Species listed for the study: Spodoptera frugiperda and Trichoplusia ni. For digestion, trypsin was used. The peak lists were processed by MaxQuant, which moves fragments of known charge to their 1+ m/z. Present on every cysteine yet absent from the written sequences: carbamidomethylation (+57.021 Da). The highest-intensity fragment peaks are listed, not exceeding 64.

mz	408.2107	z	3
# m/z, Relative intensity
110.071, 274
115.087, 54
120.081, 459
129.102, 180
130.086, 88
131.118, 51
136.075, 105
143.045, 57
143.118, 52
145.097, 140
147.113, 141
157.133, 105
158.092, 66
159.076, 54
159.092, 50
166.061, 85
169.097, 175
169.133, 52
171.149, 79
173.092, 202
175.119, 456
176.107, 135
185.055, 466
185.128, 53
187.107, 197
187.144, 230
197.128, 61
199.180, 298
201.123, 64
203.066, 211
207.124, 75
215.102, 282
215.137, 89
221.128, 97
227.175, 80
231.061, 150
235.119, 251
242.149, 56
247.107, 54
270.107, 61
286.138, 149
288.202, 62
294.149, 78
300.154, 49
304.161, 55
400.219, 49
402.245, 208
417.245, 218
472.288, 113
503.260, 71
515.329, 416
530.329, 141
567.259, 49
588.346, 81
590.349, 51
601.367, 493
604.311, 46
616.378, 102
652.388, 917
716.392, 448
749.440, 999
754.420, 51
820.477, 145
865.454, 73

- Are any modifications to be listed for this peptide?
  No, none to report.

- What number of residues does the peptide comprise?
  Number of residues: 11.

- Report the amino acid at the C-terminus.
  Arginine, R.

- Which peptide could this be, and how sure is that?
  DDTAAPHINIR
Probability correct: 99%
Competing matches: none close

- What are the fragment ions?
  y(1): 175.119
y(2): 288.202
y(3): 402.245
y(4): 515.329
y(5): 652.388
y(6): 749.440
y(7): 820.477
b(2): 231.061
y(1)-NH3: 158.092
a(2): 203.066
imm H: 110.071

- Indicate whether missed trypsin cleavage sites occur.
  No missed sites.

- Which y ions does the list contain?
  y1, y2, y3, y4, y5, y6 and y7.